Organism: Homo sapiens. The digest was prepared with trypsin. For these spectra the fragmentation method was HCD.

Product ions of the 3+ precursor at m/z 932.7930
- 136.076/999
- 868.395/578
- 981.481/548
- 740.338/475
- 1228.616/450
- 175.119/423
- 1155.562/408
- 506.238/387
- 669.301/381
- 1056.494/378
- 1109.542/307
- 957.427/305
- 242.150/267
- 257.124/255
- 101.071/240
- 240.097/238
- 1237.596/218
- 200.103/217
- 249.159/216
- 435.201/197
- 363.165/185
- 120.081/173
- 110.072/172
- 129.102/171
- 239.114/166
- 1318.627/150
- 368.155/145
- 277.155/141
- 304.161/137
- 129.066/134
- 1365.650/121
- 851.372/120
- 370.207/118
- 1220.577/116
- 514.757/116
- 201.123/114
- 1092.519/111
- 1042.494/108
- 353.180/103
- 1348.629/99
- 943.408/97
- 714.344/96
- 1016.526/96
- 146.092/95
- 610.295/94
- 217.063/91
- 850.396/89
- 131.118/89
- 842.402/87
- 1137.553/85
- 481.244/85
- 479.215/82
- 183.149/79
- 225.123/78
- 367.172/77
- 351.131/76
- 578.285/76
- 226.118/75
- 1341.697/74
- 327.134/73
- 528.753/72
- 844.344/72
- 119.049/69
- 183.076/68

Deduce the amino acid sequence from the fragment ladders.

The precursor m/z of 932.7930 at charge 3+ translates to a neutral mass of 2795.357 Da.

With water plus a proton (19.018) as the starting point, the y ladder from the C-terminus reads:
y1 175.119: +156.101 = R
y2 304.161: +129.042 = E
y3 435.201: +131.040 = M
y4 506.238: +71.037 = A
y5 669.301: +163.063 = Y
y6 740.338: +71.037 = A
y7 868.395: +128.057 = Q
y8 981.481: +113.086 = L/I
y9 1109.542: +128.061 = Q
y10 1237.596: +128.054 = Q
y11 1365.650: +128.054 = Q
The whole peptide (MH+) lies 1430.71 above the last y ion, matching a gap, not read here

b ladder from the N-terminus, baseline proton = 1.007:
b2 201.123: +200.116 = a mass that would fit L/I + S, or T + V
b 714.344: +513.221 = a gap, not read here
b 842.402: +128.058 = Q
b 957.427: +115.025 = D
b 1056.494: +99.067 = V
b 1155.562: +99.068 = V
b 1318.627: +163.065 = Y

b 1318.627 plus y 1365.650 differs from the neutral mass plus two protons by 113.09 = L/I

From these steps alone: [gap 200.116][gap 513.221]QDVVYLQQQLQAYAMER. I and L are not distinguished.

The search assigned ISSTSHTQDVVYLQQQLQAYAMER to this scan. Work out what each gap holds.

- IS: calculated 200.116, observed 200.116
- STSHT: calculated 513.218, observed 513.221
Total: 2795.355 Da calculated, 2795.357 Da from the precursor.

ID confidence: confident, 99%
Marked peaks: 175.119 = y1 | 304.161 = y2 | 435.201 = y3 | 506.238 = y4 | 669.301 = y5 | 740.338 = y6 | 868.395 = y7 | 981.481 = y8 | 1109.542 = y9 | 1237.596 = y10 | 1365.650 = y11 | 201.123 = b2 | 714.344 = b7 | 842.402 = b8 | 957.427 = b9 | 479.215 = b9^2 | 1056.494 = b10 | 528.753 = b10^2 | 1155.562 = b11 | 578.285 = b11^2 | 1318.627 = b12 | 851.372 = y7-NH3 | 1092.519 = y9-NH3 | 1220.577 = y10-NH3 | 610.295 = y10-H2O^2 | 1348.629 = y11-NH3 | 1137.553 = b11-H2O | 200.103 = internal QA | 239.114 = internal HT | 242.150 = internal LQ | 249.159 = internal YL-CO | 257.124 = internal QQ | 277.155 = internal YL | 363.165 = internal QAY | 367.172 = internal HTQ | 370.207 = internal LQQ | 101.071 = Imm-Q | 110.072 = Imm-H | 136.076 = Imm-Y